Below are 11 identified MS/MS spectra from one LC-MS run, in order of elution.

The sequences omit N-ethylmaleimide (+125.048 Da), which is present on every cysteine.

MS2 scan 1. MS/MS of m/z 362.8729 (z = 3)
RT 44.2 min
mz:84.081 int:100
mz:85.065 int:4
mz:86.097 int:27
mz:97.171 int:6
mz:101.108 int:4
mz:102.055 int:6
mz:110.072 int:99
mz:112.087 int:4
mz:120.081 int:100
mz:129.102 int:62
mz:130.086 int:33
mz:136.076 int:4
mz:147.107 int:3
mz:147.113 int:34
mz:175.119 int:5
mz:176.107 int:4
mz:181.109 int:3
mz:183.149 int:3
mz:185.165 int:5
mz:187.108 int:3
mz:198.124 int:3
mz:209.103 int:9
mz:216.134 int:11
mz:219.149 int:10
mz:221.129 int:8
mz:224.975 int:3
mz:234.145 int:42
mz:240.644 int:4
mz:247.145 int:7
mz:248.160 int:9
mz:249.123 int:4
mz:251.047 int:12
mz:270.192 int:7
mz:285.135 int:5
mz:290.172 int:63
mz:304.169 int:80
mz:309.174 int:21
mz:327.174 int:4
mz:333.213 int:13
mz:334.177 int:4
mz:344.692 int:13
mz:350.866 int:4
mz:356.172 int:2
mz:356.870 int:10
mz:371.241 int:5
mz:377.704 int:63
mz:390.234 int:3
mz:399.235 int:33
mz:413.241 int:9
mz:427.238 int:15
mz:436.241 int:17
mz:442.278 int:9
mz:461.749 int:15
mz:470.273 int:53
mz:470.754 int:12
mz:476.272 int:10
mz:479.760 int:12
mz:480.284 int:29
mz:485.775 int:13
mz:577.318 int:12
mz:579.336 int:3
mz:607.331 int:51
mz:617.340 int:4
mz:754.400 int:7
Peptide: RLEAHFVSK
Posterior probability: 0.99
Could also be: none found
Theoretical neutral mass: 1085.5982 Da
Species: Drosophila melanogaster
Ion assignments: 147.113 y_1+, 234.145 y_2+, 333.213 y_3+, 480.284 y_4+, 240.644 y_4++, 617.340 y_5+, 309.174 y_5++, 344.692 y_6++, 270.192 b_2+, 399.235 b_3+, 470.273 b_4+, 607.331 b_5+, 304.169 b_5++, 754.400 b_6+, 377.704 b_6++, 427.238 b_7++, 470.754 b_8++, 129.102 y_1-H2O+, 130.086 y_1-NH3+, 216.134 y_2-H2O+, 461.749 b_8-H2O++, 371.241 a_3+, 442.278 a_4+, 579.336 a_5+, 356.870 precursor-H2O+++, 181.109 internal-AH-CO, 187.108 internal-VS, 209.103 internal-AH, 219.149 internal-FV-CO, 247.145 internal-FV, 285.135 internal-HF, 334.177 internal-FVS, 356.172 internal-AHF, 84.081 immonium K-NH3, 86.097 immonium L/I, 101.108 immonium K, 102.055 immonium E, 110.072 immonium H, 112.087 immonium R-NH3, 120.081 immonium F

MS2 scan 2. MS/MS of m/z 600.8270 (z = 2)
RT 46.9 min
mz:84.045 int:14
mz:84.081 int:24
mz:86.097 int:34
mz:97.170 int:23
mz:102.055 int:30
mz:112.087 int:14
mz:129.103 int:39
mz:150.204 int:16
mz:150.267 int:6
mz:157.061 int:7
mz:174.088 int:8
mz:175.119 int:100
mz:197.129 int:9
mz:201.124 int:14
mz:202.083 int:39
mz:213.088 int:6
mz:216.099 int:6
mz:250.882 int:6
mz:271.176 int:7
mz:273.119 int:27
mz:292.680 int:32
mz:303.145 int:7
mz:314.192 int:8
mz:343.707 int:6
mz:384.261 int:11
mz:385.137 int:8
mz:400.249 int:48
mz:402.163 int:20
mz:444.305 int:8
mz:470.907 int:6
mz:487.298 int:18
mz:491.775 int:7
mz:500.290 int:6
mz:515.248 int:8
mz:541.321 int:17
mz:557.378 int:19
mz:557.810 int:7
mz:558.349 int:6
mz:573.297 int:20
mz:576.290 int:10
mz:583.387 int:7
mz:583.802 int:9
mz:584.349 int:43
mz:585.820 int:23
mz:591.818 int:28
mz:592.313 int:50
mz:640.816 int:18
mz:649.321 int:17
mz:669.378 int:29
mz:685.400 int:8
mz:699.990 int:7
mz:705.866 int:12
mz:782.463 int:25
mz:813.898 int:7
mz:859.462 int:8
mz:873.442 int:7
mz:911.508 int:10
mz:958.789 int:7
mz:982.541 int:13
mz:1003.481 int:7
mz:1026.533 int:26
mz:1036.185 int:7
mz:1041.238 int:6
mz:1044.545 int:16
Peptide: SNAELQNIRR
Posterior probability: 0.99
Could also be: none found
Theoretical neutral mass: 1199.6371 Da
Ion assignments: 175.119 y_1+, 444.305 y_3+, 558.349 y_4+, 343.707 y_5++, 400.249 y_6++, 500.290 y_8++, 202.083 b_2+, 273.119 b_3+, 402.163 b_4+, 515.248 b_5+, 1026.533 b_9+, 314.192 y_2-NH3+, 541.321 y_4-NH3+, 669.378 y_5-NH3+, 782.463 y_6-NH3+, 911.508 y_7-NH3+, 982.541 y_8-NH3+, 491.775 y_8-NH3++, 385.137 b_4-NH3+, 174.088 a_2+, 591.818 precursor-H2O++, 592.313 precursor-NH3++, 84.045 immonium E-H2O, 86.097 immonium L/I, 102.055 immonium E, 112.087 immonium R-NH3

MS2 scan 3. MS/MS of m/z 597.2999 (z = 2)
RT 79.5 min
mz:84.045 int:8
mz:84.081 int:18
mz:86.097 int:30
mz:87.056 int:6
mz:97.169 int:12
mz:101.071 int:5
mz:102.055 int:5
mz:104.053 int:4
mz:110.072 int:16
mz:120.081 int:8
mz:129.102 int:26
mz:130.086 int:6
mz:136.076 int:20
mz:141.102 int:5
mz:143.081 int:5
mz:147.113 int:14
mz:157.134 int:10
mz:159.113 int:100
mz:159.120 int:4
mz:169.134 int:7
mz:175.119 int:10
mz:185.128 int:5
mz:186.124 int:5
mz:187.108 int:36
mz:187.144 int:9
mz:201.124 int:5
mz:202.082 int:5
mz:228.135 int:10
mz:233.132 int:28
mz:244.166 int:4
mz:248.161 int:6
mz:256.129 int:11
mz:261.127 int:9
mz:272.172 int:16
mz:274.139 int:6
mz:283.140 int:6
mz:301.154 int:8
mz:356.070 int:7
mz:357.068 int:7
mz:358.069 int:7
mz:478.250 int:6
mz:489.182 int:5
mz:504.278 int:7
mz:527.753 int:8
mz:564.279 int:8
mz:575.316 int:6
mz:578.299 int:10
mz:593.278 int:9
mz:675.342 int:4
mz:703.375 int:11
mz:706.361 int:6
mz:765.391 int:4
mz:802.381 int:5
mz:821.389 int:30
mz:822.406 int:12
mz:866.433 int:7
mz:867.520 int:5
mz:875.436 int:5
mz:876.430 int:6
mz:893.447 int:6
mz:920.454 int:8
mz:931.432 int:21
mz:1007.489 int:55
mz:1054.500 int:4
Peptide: SVSVDIDTETK
Posterior probability: 0.99
Could also be: none found
Theoretical neutral mass: 1192.5823 Da
Species: Drosophila melanogaster
Ion assignments: 147.113 y_1+, 248.161 y_2+, 478.250 y_4+, 593.278 y_5+, 706.361 y_6+, 821.389 y_7+, 920.454 y_8+, 1007.489 y_9+, 187.108 b_2+, 274.139 b_3+, 129.102 y_1-H2O+, 130.086 y_1-NH3+, 256.129 b_3-H2O+, 159.113 a_2+, 84.045 immonium E-H2O, 84.081 immonium K-NH3, 86.097 immonium L/I, 102.055 immonium E

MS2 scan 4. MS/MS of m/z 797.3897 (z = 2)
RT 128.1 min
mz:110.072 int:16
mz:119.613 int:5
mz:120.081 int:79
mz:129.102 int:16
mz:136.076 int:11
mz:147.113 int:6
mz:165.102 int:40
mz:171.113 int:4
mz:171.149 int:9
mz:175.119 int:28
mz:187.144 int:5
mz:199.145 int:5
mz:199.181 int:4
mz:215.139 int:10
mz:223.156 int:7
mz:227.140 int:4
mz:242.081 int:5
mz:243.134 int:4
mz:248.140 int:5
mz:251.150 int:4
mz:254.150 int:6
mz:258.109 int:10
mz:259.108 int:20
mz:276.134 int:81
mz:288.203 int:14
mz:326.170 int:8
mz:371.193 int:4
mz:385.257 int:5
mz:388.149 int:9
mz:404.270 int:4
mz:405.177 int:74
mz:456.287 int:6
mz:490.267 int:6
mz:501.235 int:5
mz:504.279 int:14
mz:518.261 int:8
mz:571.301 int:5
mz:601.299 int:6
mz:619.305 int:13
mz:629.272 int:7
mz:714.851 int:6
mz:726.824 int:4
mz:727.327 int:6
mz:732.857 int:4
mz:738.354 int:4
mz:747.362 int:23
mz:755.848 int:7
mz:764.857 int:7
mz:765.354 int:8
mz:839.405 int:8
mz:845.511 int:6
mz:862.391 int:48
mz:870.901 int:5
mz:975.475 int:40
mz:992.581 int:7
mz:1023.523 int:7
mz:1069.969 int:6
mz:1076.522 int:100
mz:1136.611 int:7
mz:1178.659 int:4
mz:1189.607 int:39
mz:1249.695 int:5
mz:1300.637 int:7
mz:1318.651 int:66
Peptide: FQEITLDQDSEIR
Posterior probability: 0.99
Could also be: none found
Theoretical neutral mass: 1592.7682 Da
Species: Drosophila melanogaster
Ion assignments: 175.119 y_1+, 288.203 y_2+, 504.279 y_4+, 747.362 y_6+, 862.391 y_7+, 1076.522 y_9+, 1189.607 y_10+, 1318.651 y_11+, 276.134 b_2+, 405.177 b_3+, 518.261 b_4+, 619.305 b_5+, 975.475 b_8+, 1300.637 y_11-H2O+, 714.851 y_12-H2O++, 259.108 b_2-NH3+, 388.149 b_3-NH3+, 501.235 b_4-NH3+, 601.299 b_5-H2O+, 248.140 a_2+, 490.267 a_4+, 187.144 internal-IT-CO, 215.139 internal-IT, 243.134 internal-EI, 258.109 internal-QE, 371.193 internal-QEI, 120.081 immonium F

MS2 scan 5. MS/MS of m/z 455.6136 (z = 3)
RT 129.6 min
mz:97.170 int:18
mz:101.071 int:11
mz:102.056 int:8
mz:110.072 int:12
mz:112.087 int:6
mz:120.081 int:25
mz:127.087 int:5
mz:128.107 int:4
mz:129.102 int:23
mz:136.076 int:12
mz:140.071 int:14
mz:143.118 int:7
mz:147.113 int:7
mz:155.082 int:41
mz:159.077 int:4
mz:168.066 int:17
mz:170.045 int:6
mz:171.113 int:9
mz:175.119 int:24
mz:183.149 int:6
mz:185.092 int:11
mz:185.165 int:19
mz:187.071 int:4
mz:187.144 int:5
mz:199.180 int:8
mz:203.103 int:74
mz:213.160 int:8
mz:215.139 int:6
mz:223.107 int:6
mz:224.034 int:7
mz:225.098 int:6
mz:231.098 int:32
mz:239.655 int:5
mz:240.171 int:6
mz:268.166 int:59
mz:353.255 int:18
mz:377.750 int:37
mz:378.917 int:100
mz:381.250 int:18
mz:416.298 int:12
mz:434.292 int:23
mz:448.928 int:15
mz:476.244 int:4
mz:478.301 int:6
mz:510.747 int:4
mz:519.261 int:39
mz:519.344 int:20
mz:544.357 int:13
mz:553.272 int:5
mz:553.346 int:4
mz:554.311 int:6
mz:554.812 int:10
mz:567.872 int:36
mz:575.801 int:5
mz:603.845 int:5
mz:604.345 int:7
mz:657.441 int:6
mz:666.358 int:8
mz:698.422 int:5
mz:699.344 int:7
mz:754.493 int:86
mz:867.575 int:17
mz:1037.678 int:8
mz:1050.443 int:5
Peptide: TEPGILPLQLKR
Posterior probability: 0.99
Could also be: none found
Theoretical neutral mass: 1363.8187 Da
Species: Drosophila melanogaster
Ion assignments: 175.119 y_1+, 416.298 y_3+, 544.357 y_4+, 657.441 y_5+, 754.493 y_6+, 377.750 y_6++, 867.575 y_7+, 434.292 y_7++, 1037.678 y_9+, 519.344 y_9++, 567.872 y_10++, 378.917 y_10+++, 231.098 b_2+, 203.103 a_2+, 268.166 internal-PGI, 381.250 internal-PGIL, 478.301 internal-PGILP, 101.071 immonium Q, 102.056 immonium E, 112.087 immonium R-NH3

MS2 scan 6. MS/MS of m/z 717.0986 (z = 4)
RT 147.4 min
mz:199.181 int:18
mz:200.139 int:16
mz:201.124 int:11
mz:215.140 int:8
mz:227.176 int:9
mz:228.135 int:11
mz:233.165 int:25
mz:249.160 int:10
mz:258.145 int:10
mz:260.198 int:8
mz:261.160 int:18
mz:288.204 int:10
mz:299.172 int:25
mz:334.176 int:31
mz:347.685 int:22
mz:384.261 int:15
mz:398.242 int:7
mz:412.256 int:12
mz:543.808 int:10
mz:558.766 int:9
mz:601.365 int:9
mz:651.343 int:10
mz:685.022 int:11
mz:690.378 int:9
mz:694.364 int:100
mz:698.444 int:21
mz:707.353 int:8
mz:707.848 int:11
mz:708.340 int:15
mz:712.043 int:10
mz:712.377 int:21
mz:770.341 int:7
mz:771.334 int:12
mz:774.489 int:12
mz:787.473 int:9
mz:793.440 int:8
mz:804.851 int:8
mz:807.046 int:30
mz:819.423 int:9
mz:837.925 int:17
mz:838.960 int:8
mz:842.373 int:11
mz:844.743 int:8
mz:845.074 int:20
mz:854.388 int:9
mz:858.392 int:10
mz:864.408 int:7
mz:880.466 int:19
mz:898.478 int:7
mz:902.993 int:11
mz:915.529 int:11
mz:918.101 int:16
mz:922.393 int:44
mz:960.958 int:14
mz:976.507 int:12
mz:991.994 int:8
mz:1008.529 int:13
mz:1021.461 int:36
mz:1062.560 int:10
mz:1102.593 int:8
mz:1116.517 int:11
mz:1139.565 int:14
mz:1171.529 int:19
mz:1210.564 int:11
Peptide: IGYLSSDFGNHPTSHLMQSVPGLHDR
Posterior probability: 0.90
Could also be: none found
Theoretical neutral mass: 2864.3664 Da
Species: Drosophila melanogaster
Ion assignments: 694.364 y_6+, 347.685 y_6++, 793.440 y_7+, 880.466 y_8+, 1008.529 y_9+, 1139.565 y_10+, 837.925 y_15++, 991.994 y_18++, 807.046 y_22+++, 844.743 y_23+++, 918.101 y_25+++, 334.176 b_3+, 845.074 y_23+++ M+1

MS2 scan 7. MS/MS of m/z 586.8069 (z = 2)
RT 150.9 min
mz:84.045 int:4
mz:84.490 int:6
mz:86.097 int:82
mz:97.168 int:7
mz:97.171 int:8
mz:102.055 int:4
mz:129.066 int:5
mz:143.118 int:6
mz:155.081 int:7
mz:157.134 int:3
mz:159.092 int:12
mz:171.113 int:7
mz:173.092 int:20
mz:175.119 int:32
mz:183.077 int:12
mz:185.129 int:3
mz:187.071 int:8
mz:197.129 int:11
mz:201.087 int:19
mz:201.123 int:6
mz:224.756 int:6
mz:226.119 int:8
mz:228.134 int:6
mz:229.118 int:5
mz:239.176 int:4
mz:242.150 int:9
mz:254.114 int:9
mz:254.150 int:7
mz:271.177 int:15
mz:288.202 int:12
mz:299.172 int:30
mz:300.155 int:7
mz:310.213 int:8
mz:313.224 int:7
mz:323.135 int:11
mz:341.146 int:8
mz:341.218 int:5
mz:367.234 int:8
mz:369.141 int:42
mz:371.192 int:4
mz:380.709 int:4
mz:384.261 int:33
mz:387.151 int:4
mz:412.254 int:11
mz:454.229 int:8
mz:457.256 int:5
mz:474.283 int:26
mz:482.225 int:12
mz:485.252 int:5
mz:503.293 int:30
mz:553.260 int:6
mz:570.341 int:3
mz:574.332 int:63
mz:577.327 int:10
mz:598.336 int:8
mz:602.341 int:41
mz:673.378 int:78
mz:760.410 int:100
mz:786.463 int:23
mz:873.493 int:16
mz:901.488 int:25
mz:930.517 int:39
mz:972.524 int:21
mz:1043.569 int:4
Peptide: EAADLAQWIR
Posterior probability: 0.99
Could also be: none found
Theoretical neutral mass: 1171.5986 Da
Species: Drosophila melanogaster
Ion assignments: 175.119 y_1+, 288.202 y_2+, 474.283 y_3+, 602.341 y_4+, 673.378 y_5+, 786.463 y_6+, 901.488 y_7+, 972.524 y_8+, 1043.569 y_9+, 201.087 b_2+, 387.151 b_4+, 271.177 y_2-NH3+, 457.256 y_3-NH3+, 183.077 b_2-H2O+, 254.114 b_3-H2O+, 369.141 b_4-H2O+, 482.225 b_5-H2O+, 553.260 b_6-H2O+, 102.055 a_1+, 173.092 a_2+, 157.134 internal-LA-CO, 185.129 internal-LA, 187.071 internal-AD, 201.123 internal-DL-CO, 229.118 internal-DL, 300.155 internal-ADL, 371.192 internal-AADL, 84.045 immonium E-H2O, 86.097 immonium L/I, 159.092 immonium W
Likely also present: AGLGLWASQIR [z=2] - 129.066 b_2+, 242.150 b_3+, 299.172 b_4+, 412.254 b_5+, 503.293 y_4+, 574.332 y_5+, 598.336 b_6+, 760.410 y_6+, 873.493 y_7+, 930.517 y_8+

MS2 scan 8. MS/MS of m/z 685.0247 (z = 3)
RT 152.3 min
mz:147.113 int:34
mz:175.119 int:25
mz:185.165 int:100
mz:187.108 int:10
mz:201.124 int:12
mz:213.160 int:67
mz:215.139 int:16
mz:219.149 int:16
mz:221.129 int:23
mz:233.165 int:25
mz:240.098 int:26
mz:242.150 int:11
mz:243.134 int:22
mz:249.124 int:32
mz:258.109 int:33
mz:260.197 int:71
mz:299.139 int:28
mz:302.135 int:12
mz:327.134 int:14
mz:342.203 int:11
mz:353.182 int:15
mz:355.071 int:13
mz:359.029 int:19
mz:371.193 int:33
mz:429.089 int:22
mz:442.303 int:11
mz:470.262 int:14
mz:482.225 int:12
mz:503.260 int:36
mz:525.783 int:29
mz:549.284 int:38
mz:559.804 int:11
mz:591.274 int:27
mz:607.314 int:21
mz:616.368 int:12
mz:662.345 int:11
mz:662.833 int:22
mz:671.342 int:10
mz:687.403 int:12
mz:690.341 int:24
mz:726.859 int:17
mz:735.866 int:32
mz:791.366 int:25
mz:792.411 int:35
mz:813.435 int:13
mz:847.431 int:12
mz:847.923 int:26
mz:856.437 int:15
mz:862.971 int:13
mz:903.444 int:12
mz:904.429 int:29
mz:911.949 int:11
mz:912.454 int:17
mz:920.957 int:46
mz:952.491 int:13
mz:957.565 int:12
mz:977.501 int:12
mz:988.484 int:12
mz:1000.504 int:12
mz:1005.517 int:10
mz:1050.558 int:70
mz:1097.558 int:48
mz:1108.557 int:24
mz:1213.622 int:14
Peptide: VLEQLEQYPEHAGLADIK
Posterior probability: 0.99
Could also be: none found
Theoretical neutral mass: 2052.0528 Da
Species: Drosophila melanogaster
Ion assignments: 147.113 y_1+, 260.197 y_2+, 616.368 y_6+, 687.403 y_7+, 1050.558 y_10+, 525.783 y_10++, 1213.622 y_11+, 607.314 y_11++, 671.342 y_12++, 735.866 y_13++, 792.411 y_14++, 856.437 y_15++, 920.957 y_16++, 977.501 y_17++, 213.160 b_2+, 342.203 b_3+, 470.262 b_4+, 662.345 y_12-H2O++, 662.833 y_12-NH3++, 726.859 y_13-H2O++, 847.431 y_15-H2O++, 847.923 y_15-NH3++, 911.949 y_16-H2O++, 912.454 y_16-NH3++, 185.165 a_2+, 215.139 internal-LE-CO, 240.098 internal-EQ-H2O, 242.150 internal-QL, 243.134 internal-LE, 258.109 internal-EQ, 353.182 internal-LEQ-H2O, 371.193 internal-LEQ

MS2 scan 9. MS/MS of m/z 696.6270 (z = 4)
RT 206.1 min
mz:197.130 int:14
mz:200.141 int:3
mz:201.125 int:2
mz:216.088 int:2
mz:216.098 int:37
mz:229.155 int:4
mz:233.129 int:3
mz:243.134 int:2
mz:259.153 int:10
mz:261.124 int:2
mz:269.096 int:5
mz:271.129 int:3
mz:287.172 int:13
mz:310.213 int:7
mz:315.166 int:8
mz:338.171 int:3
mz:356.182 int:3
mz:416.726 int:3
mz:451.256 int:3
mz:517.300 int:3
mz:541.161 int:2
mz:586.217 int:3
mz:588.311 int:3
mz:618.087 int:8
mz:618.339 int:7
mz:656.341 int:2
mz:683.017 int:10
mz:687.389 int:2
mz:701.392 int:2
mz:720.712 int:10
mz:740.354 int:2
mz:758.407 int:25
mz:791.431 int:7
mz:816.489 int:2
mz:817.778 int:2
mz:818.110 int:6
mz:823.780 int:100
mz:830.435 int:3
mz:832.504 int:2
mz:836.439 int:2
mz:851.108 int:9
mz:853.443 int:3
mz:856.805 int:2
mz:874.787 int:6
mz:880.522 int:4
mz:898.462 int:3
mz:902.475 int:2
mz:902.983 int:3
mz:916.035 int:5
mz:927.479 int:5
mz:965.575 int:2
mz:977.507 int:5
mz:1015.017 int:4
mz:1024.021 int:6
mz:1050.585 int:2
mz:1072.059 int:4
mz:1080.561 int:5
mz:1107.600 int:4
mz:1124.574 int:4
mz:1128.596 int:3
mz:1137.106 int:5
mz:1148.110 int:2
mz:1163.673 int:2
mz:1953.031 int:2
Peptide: SGAVPVILGADELRLPYAETVDWRR
Posterior probability: 0.90
Could also be: none found
Theoretical neutral mass: 2782.4766 Da
Species: Drosophila melanogaster
Ion assignments: 517.300 y_3+, 259.153 y_3++, 416.726 y_6++, 902.475 y_14++, 1024.021 y_17++, 683.017 y_17+++, 1080.561 y_18++, 720.712 y_18+++, 1137.106 y_19++, 758.407 y_19+++, 791.431 y_20+++, 823.780 y_21+++, 856.805 y_22+++, 216.098 b_3+, 315.166 b_4+, 1015.017 y_17-H2O++, 1072.059 y_18-NH3++, 1128.596 y_19-NH3++, 287.172 a_4+, 197.130 internal-VP, 201.125 internal-TV, 233.129 internal-PY-CO, 243.134 internal-EL, 261.124 internal-PY, 310.213 internal-PVI, 902.983 y_14++ M+1

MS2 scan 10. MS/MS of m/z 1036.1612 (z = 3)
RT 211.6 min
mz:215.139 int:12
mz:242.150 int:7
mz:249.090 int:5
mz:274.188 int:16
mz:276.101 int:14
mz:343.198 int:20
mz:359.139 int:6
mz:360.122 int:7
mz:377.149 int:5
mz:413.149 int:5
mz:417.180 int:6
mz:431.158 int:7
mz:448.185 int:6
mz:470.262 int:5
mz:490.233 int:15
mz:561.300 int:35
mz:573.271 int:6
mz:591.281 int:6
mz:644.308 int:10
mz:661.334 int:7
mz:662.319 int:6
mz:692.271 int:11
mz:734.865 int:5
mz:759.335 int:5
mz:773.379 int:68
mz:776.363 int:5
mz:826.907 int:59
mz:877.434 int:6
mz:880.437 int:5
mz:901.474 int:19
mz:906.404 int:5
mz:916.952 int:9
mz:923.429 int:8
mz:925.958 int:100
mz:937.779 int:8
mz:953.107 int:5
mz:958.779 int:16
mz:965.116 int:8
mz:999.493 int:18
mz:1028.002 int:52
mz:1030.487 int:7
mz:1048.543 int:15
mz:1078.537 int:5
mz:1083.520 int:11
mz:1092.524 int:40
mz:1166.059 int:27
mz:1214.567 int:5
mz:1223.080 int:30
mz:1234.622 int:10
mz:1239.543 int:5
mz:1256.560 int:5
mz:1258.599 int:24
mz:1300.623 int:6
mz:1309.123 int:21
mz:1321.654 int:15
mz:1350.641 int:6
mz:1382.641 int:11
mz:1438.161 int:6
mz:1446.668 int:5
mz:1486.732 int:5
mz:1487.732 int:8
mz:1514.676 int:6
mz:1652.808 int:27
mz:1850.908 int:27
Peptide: TIQM(ox)TANFEGFPTPSFSWFKPDGTEVR
Posterior probability: 0.99
Could also be: none found
Theoretical neutral mass: 3105.4542 Da
Ion assignments: 274.188 y_2+, 561.300 y_5+, 773.379 y_7+, 901.474 y_8+, 1048.543 y_9+, 1234.622 y_10+, 1321.654 y_11+, 661.334 y_11++, 734.865 y_12++, 1652.808 y_14+, 826.907 y_14++, 877.434 y_15++, 1850.908 y_16+, 925.958 y_16++, 999.493 y_17++, 1028.002 y_18++, 1092.524 y_19++, 1166.059 y_20++, 1223.080 y_21++, 1258.599 y_22++, 1309.123 y_23++, 1382.641 y_24++, 1446.668 y_25++, 215.139 b_2+, 343.198 b_3+, 490.233 b_4+, 591.281 b_5+, 662.319 b_6+, 776.363 b_7+, 923.429 b_8+, 1256.560 b_11+, 916.952 y_16-H2O++, 1083.520 y_19-H2O++, 1214.567 y_21-NH3++, 1350.641 y_24-CH4SO++, 1438.161 y_25-NH3++, 573.271 b_5-H2O+, 644.308 b_6-H2O+, 759.335 b_7-NH3+, 906.404 b_8-NH3+, 1239.543 b_11-NH3+, 1030.487 precursor-NH3+++, 242.150 internal-IQ, 249.090 internal-M(ox)T, 276.101 internal-QM(ox), 359.139 internal-QM(ox)T-H2O, 377.149 internal-QM(ox)T, 448.185 internal-QM(ox)TA

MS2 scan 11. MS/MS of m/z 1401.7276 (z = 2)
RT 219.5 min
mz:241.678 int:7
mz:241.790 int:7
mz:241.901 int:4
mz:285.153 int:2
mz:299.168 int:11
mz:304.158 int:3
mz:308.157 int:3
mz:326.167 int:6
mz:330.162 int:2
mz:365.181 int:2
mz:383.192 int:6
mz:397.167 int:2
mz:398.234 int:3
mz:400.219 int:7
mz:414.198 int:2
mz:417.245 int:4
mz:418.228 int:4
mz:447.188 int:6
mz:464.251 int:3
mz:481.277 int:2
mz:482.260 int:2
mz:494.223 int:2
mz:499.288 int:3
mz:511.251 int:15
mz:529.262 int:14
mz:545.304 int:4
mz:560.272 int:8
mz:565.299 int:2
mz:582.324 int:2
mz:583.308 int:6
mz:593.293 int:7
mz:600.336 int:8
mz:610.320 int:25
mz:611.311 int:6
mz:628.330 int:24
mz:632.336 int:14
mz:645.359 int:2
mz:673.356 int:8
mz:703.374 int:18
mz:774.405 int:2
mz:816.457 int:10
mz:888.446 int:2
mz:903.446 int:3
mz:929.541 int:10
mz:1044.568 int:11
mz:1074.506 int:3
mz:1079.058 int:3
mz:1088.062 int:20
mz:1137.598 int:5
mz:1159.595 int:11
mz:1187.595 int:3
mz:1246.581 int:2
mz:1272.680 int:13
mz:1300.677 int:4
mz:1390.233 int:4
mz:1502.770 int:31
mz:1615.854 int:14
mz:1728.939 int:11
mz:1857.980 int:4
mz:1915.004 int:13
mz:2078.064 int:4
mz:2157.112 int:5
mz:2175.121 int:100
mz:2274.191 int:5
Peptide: ETLGQVPYGELITELDDLLASQLER
Posterior probability: 0.99
Could also be: none found
Theoretical neutral mass: 2801.4335 Da
Species: Drosophila melanogaster
Ion assignments: 304.158 y_2+, 417.245 y_3+, 545.304 y_4+, 632.336 y_5+, 703.374 y_6+, 816.457 y_7+, 929.541 y_8+, 1044.568 y_9+, 1159.595 y_10+, 1272.680 y_11+, 1502.770 y_13+, 1615.854 y_14+, 1728.939 y_15+, 1857.980 y_16+, 1915.004 y_17+, 2078.064 y_18+, 2175.121 y_19+, 1088.062 y_19++, 2274.191 y_20+, 1137.598 y_20++, 529.262 b_5+, 628.330 b_6+, 888.446 b_8+, 1074.506 b_10+, 1187.595 b_11+, 1300.677 b_12+, 400.219 y_3-NH3+, 2157.112 y_19-H2O+, 1079.058 y_19-H2O++, 326.167 b_3-H2O+, 383.192 b_4-H2O+, 511.251 b_5-H2O+, 610.320 b_6-H2O+, 600.336 a_6+, 447.188 internal-PYGE, 560.272 internal-PYGEL, 673.356 internal-PYGELI

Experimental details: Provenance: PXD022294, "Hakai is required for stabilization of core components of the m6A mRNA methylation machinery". The sample derives from Drosophila melanogaster. The sample: strain: S2R+; material: cells; genotype: control knockdown (lacZ dsRNA). Proteolytic enzyme: trypsin. Mass spectrometer: Q Exactive Plus. Fragmentation method: HCD.